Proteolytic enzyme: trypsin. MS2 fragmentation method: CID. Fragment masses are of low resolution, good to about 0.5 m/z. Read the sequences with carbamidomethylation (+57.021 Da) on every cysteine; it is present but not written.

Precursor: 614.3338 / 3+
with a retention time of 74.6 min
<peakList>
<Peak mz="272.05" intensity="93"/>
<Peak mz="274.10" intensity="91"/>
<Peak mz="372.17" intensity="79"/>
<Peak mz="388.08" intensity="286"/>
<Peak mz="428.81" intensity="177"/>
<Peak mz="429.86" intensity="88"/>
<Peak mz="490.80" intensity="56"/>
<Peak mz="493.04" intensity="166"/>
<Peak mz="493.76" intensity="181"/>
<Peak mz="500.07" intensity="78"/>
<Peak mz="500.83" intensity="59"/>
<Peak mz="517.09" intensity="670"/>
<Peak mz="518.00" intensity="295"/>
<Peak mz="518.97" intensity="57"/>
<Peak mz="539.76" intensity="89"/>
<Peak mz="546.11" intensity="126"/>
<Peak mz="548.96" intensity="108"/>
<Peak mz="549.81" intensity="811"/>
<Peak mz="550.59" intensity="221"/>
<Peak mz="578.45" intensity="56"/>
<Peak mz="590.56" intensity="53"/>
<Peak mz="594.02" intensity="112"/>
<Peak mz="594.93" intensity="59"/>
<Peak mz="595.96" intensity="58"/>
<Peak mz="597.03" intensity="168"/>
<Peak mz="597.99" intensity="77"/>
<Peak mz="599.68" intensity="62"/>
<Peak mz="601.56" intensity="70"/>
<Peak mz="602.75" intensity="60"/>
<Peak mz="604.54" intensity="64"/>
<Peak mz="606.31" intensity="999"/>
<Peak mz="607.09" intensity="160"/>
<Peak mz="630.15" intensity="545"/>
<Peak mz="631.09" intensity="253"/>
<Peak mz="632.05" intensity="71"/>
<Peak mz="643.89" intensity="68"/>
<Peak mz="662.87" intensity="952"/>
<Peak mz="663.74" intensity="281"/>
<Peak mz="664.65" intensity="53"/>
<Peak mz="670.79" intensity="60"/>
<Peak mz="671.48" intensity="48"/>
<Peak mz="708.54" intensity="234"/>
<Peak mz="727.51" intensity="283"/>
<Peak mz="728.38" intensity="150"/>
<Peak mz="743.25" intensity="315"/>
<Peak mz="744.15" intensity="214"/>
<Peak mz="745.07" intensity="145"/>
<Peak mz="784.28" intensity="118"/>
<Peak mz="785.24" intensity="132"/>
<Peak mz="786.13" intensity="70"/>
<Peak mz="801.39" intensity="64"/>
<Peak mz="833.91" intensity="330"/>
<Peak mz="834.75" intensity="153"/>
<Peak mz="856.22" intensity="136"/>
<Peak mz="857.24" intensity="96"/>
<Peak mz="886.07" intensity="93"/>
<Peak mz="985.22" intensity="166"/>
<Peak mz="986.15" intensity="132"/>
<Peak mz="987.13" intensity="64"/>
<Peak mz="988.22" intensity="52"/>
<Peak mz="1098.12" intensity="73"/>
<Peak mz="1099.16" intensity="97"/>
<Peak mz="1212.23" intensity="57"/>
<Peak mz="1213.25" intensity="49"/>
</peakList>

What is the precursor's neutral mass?
1839.980 Da, i.e. (m/z − 1.00728) × 3.

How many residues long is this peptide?
The peptide has 17 residues.

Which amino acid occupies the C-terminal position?
Arginine, i.e. R.

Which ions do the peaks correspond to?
{"y(2) +VR": 274.10, "y(3) +N": 388.08, "y(4) +E": 517.09, "y(5) +L": 630.15, "y(6) +L": 743.25, "y(6) 2+": 372.17, "y(7) +L": 856.22, "y(7) 2+": 428.81, "y(11) 2+": 599.68, "b(5)": 546.11, "b(10)": 985.22, "b(10) 2+": 493.04, "b(11) 2+ +L": 549.81, "b(12) 2+ +L": 606.31, "b(13) 2+ +L": 662.87, "b(14) 2+ +E": 727.51, "b(15) 2+ +N": 784.28, "b(16) 2+ +V": 833.91, "y(4)-NH3": 500.07, "y(4) isotope": 518.00, "y(5) isotope": 631.09, "y(7) isotope": 857.24, "b(10) isotope": 986.15}

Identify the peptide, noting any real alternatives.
{"M(+15.99)VADLPEGGVLLLENVR": "99%"}

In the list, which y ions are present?
y2, y3, y4, y5, y6, y7 and y11.

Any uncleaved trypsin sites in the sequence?
No missed sites.

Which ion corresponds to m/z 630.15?
The peak at m/z 630.15 is the ion y(5), which here means the last 5 residues (LENVR), charge 1+.